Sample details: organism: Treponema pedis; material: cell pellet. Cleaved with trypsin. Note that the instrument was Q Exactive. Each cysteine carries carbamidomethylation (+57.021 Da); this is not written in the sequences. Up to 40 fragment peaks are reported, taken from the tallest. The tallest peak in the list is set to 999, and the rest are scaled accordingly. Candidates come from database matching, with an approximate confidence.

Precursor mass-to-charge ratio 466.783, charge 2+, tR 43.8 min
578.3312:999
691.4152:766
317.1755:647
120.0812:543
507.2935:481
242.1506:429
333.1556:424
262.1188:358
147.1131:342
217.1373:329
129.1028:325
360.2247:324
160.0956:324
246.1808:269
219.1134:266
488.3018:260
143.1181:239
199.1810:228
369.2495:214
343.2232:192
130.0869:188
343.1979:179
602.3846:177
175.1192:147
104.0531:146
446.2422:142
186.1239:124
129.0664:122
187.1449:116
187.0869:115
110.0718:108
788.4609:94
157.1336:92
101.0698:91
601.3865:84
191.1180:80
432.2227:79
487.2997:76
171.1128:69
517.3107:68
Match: AGIIAFNVK - almost certain
Share of listed intensity explained: 65%
Residues the ladder does not order: A1-G2
Peak annotations:
578.3312:999 y5
691.4152:766 y6
317.1755:647 unassigned
120.0812:543 immonium F
507.2935:481 y4
242.1506:429 b3
333.1556:424 internal AFN
262.1188:358 internal FN
147.1131:342 y1
217.1373:329 unassigned
129.1028:325 y1-H2O
360.2247:324 y3
160.0956:324 unassigned
246.1808:269 y2
219.1134:266 internal AF
488.3018:260 unassigned
143.1181:239 internal GI-CO
199.1810:228 unassigned
369.2495:214 unassigned
343.2232:192 unassigned
130.0869:188 y1-NH3
343.1979:179 y3-NH3
602.3846:177 unassigned
175.1192:147 unassigned
104.0531:146 unassigned
446.2422:142 internal IAFN
186.1239:124 unassigned
129.0664:122 b2
187.1449:116 unassigned
187.0869:115 unassigned
110.0718:108 unassigned
788.4609:94 unassigned
157.1336:92 unassigned
101.0698:91 a2
601.3865:84 unassigned
191.1180:80 internal AF-CO
432.2227:79 internal AFNV
487.2997:76 unassigned
171.1128:69 internal GI
517.3107:68 unassigned